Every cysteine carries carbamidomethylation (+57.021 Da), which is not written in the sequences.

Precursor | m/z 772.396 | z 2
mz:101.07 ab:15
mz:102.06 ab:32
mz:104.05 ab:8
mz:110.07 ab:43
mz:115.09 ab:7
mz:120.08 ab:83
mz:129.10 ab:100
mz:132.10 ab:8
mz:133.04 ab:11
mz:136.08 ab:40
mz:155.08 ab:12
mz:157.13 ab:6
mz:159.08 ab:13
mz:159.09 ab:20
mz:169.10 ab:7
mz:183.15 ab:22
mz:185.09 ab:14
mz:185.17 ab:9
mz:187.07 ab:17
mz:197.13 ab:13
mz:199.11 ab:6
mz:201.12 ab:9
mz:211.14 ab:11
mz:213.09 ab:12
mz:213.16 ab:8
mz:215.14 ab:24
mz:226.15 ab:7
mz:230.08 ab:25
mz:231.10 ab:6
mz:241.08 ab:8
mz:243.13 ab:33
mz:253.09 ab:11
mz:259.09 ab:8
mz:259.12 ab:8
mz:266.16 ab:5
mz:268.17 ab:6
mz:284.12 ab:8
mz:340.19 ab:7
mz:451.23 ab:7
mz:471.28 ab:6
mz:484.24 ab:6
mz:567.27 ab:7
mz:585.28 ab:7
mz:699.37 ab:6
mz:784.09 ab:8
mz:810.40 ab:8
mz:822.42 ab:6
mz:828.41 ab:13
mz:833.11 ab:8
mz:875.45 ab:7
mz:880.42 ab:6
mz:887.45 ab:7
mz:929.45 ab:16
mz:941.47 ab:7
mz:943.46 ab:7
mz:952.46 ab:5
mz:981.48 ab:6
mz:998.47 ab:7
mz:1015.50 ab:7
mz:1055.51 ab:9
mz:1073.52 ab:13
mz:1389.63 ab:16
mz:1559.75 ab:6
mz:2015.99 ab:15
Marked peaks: 132.10 y1 +L | 471.28 y4 +PLE | 230.08 b2 +DN | 699.37 b6 | 828.41 b7 +E | 929.45 b8 +T | 1073.52 b10 +SG | 243.13 y2-H2O | 810.40 b7-H2O | 998.47 b9-H2O | 1055.51 b10-H2O | 102.06 E immonium
Likeliest peptide: DNIDKIETSGPLEL [fairly high]
Molecular formula: C66H110N16O26 | Share of listed intensity explained: 20% | Bonds covered: 6 of 13 | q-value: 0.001 | Stretches of unproven order: D1-N2, I3-I6, S9-G10, P11-E13

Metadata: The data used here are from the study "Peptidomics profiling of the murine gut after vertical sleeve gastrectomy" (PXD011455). Organism(s): Mus musculus. The sample: extract: 80% acetonitrile supernatant, HLB solid phase extraction, reduced and alkylated peptides. No digest: the peptides were measured without adding a protease. These spectra were measured on Q Exactive.